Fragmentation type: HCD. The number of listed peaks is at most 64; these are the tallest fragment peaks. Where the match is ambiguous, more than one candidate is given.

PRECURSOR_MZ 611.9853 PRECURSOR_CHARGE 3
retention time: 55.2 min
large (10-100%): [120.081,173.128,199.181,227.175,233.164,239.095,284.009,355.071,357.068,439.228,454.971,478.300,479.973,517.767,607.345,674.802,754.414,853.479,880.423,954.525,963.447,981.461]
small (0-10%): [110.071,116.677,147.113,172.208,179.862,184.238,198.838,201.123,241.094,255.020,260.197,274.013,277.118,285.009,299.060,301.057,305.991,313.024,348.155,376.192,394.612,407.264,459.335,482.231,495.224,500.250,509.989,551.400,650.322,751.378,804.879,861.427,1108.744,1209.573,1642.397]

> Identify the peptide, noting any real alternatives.
LSTHPNTETVFEAFLK
Chance of being right: 0.99

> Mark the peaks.
y1: 147.113
y2: 260.197
y3: 407.264
y4: 478.300
y5: 607.345
y6: 754.414
y7: 853.479
y8: 954.525
b2: 201.123
b4: 439.228
b6: 650.322
b7: 751.378
b7^2+: 376.192
b8: 880.423
b9: 981.461
b9-18: 963.447
b9-18^2+: 482.231
b11-18: 1209.573
a2: 173.128
FE internal: 277.118
FEA internal: 348.155
FEAF internal: 495.224
immonium H: 110.071
immonium F: 120.081